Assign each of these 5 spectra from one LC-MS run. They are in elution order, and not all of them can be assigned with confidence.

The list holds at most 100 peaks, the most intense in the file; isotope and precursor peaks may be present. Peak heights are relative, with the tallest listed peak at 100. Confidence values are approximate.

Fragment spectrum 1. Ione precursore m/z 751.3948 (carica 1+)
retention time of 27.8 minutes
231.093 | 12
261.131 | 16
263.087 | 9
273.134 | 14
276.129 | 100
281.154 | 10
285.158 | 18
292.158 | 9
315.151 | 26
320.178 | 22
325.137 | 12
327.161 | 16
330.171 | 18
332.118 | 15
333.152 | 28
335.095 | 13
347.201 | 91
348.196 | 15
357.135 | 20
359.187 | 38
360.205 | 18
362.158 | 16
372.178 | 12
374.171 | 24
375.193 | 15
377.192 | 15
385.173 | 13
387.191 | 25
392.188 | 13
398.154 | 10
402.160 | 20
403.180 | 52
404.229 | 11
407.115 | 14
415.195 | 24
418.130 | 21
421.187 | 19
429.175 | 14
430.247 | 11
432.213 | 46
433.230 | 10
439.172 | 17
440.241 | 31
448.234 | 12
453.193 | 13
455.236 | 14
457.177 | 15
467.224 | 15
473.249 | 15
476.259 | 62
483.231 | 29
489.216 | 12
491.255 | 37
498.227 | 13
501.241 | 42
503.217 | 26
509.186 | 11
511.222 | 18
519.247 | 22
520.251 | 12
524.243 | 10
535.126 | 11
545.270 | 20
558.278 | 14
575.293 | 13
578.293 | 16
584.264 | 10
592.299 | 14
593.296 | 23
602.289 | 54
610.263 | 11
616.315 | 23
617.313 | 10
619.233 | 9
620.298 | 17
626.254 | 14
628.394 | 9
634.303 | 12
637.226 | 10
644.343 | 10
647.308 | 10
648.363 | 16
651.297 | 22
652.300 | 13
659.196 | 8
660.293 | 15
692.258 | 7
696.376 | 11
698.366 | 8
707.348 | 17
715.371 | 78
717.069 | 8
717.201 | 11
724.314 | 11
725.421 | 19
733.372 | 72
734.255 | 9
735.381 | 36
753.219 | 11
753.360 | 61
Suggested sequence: FGAVGSTL
Conf.: fair, 80%
Competing matches: LNFGSTL, speculative, 10%
Precursor neutral mass: 750.388 Da
Marked peaks (top candidate): y3 (320.178), y4 (377.192), y5 (476.259), b3 (276.129), b4 (375.193), b5 (432.213), b6 (519.247), b7 (620.298), y4-18 (359.187), b6-18 (501.241), b7-18 (602.289), a4 (347.201), a6 (491.255), a7 (592.299), precursor-18 (733.372), b6 iso1 (520.251)

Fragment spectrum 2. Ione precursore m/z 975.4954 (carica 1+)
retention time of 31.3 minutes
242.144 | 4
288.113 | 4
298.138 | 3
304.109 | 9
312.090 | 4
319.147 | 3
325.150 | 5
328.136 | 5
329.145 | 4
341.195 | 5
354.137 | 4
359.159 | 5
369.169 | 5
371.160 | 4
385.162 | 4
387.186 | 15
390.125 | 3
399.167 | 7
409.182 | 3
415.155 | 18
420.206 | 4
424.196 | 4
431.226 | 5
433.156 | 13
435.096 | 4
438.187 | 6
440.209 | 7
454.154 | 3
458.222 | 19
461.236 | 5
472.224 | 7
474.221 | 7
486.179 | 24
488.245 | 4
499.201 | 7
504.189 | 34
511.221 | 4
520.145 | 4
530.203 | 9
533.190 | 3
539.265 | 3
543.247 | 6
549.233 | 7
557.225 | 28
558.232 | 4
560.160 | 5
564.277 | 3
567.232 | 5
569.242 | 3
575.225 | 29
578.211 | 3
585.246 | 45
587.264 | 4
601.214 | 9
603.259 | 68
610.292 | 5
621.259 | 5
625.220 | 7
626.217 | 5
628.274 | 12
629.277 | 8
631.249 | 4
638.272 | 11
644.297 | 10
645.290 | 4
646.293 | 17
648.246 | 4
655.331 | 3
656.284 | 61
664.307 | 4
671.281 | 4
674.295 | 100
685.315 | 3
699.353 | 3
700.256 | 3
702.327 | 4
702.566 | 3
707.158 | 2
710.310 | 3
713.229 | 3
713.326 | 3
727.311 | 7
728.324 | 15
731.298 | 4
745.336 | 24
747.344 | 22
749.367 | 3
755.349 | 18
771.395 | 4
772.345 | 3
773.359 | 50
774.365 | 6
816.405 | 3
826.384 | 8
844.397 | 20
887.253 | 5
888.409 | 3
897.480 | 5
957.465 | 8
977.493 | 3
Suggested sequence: SESEAVAVAL
Conf.: good, 95%
Modified residues: none | Molecular formula: C41H70N10O17 | Theoretical neutral mass: 974.4920 Da | Cleavages seen: 7 of 9 | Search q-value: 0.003 | Precursor neutral mass: 974.488 Da | Order not shown by the fragments: S1-S3
Marked peaks: b3 (304.109), b4 (433.156), b5 (504.189), b6 (603.259), b7 (674.295), b8 (773.359), b9 (844.397), b5-18 (486.179), b6-18 (585.246), b7-18 (656.284), b8-18 (755.349), b9-18 (826.384), a7 (646.293), a9 (816.405), precursor-18 (957.465), internal AVA (242.144), internal SEA (288.113), internal SEAV (387.186), b8 iso1 (774.365)

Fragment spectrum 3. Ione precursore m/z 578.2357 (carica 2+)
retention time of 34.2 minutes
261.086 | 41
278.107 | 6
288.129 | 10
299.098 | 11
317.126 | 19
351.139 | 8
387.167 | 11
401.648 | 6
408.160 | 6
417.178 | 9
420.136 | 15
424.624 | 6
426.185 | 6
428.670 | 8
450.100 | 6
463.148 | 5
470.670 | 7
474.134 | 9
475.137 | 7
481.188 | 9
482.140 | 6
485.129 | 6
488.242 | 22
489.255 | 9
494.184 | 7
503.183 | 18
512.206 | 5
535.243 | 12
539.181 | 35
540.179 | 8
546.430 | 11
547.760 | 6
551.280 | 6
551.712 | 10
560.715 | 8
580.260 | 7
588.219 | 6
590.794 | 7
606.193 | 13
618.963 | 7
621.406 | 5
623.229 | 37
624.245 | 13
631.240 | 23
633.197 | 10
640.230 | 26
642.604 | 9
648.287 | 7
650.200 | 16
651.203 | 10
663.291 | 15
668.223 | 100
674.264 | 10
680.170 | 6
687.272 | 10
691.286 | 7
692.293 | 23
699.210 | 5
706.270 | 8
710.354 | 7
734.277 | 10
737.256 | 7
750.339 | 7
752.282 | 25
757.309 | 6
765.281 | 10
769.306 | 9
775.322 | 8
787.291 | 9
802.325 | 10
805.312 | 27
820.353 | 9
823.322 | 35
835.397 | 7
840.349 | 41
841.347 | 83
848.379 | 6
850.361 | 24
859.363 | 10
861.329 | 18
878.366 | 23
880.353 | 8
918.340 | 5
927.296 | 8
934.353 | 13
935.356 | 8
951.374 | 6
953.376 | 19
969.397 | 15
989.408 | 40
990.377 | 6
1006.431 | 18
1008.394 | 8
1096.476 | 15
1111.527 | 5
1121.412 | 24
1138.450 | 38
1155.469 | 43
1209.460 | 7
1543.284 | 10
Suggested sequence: unknown
Precursor neutral mass: 1154.457 Da

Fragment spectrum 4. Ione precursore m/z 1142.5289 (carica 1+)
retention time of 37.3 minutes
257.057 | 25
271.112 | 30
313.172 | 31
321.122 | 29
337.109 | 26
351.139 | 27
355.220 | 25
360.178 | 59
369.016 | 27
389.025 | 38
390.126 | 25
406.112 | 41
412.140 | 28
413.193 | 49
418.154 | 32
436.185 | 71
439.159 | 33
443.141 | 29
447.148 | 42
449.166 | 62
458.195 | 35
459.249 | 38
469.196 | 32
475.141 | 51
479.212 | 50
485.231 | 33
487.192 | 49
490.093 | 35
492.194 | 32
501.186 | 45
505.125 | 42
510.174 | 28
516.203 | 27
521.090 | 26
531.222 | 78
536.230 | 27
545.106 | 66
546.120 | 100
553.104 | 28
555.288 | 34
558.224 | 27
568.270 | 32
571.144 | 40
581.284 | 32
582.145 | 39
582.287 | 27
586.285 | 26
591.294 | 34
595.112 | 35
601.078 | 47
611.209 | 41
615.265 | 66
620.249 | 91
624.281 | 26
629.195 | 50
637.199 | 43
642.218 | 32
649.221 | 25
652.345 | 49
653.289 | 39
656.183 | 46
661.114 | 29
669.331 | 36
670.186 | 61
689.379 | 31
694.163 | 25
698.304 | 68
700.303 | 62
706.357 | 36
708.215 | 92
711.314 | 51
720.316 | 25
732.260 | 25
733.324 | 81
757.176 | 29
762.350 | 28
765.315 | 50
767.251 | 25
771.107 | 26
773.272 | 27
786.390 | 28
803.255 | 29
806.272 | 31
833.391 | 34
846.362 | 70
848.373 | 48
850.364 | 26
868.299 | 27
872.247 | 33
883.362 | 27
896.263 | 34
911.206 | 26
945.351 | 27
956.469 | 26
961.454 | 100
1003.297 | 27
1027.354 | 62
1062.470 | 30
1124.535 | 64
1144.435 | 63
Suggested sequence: FSEQQLDLY
Conf.: good, 90%
Modified residues: none | Molecular formula: C52H75N11O18 | Theoretical neutral mass: 1141.5292 Da | Cleavages seen: 5 of 8 | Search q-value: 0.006 | Precursor neutral mass: 1141.522 Da | Order not shown by the fragments: F1-Q4
Marked peaks: b4 (492.194), b5 (620.249), b6 (733.324), b7 (848.373), b8 (961.454), y6-17 (762.350), precursor-18 (1124.535)

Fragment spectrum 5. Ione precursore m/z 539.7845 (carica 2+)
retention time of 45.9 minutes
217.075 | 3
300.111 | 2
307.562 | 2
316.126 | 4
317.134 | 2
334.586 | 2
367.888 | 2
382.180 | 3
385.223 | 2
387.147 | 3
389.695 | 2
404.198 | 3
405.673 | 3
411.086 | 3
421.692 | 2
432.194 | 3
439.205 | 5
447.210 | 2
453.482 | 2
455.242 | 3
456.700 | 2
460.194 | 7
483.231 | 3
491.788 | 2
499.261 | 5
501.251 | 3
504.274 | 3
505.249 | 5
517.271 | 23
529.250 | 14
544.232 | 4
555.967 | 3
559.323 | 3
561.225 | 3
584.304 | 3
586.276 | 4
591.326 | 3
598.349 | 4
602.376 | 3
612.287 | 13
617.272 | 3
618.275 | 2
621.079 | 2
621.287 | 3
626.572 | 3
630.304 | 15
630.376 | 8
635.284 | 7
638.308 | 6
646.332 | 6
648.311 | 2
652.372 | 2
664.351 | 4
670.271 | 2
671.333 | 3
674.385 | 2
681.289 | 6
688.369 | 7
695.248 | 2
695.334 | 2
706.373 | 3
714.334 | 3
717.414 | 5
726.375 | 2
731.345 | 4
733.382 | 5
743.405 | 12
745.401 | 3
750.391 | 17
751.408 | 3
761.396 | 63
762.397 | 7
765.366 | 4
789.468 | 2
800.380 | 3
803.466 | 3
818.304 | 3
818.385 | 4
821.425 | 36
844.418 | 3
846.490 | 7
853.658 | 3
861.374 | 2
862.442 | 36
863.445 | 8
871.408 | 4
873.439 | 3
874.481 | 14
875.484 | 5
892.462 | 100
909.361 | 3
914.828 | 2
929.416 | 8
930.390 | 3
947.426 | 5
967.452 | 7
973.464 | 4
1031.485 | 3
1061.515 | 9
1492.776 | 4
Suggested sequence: SVAALRFEW
Conf.: good, 90%
Modified residues: none | Molecular formula: C51H75N13O13 | Theoretical neutral mass: 1077.5607 Da | Cleavages seen: 4 of 8 | Precursor neutral mass: 1077.554 Da | Order not shown by the fragments: S1-V2, L5-E8
Marked peaks: y5 (750.391), y6 (821.425), y7 (892.462), b8 (874.481), y2-18 (316.126), a8 (846.490), b8 iso1 (875.484)

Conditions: The sample was taken from Homo sapiens. Sample details: material: pleural effusion cells; clinical group: epithelioid malignant pleural mesothelioma; extract: HLA class I peptides (W6/32 immunoprecipitation). The peptides went into the measurement without being digested by a protease. MS used: Bruker Daltonics timsTOF series.